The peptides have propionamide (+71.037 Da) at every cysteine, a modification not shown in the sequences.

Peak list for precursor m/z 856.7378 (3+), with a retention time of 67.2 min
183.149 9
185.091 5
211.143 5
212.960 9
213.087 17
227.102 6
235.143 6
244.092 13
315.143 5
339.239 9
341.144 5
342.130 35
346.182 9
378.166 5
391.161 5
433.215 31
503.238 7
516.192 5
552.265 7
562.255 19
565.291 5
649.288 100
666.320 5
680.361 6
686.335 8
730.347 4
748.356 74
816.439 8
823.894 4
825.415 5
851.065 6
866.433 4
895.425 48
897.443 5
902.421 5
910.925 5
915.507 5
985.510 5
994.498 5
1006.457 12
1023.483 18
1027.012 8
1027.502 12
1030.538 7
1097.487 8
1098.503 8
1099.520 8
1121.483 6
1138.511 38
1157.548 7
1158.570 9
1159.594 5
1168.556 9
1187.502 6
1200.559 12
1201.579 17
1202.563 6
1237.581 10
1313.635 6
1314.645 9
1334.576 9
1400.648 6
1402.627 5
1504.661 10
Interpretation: SSPDEPLKWQYVDQFVSESGGGR (very high)
PTMs: none | Chemical formula: C113H166N30O39 | Mass error: -0.5 ppm | Protein: Harmonin (USH1C, Q3MHQ0) | Residues: 174-196 | Species: Bos taurus | Neutral mass: 2567.192 Da | Residues the ladder does not order: S1-E5, P6-Q10, G20-R23
Fragment ions: 649.29 y7; 748.36 y8; 895.43 y9; 1138.51 y11; 342.13 internal PDE; 433.22 y5; 562.26 y6; 1023.48 y10; 213.09 internal PD; 244.09 internal DQ; 1006.46 y10-NH3; 1237.58 y12; 339.24 internal PLK; 1168.56 b10; 346.18 y4; 183.15 internal PL-CO; 816.44 internal PLKWQY; 1027.01 y18^2; 552.27 internal PDEPL; 503.24 y10-H2O^2; 1121.48 y11-NH3; 1400.65 y13; 680.36 internal PDEPLK; 851.07 precursor-NH3^3; 227.10 internal EP; 910.93 b15^2; 378.17 internal YVD; 902.42 b15-NH3^2; 391.16 internal DQF; 315.14 internal WQ; 666.32 b11^2; 211.14 internal PL; 516.19 b5; 185.09 internal SP; 730.35 y8-H2O

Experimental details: The specimen is from Bos taurus. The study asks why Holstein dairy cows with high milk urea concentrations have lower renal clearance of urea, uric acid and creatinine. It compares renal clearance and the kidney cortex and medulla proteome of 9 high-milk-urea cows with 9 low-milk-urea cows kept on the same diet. Sample conditions: strain: German Holstein; material: kidney cortex and medulla; medium: total mixed ration, 15% crude protein. Enzyme: trypsin. Instrument for these spectra: Q Exactive HF.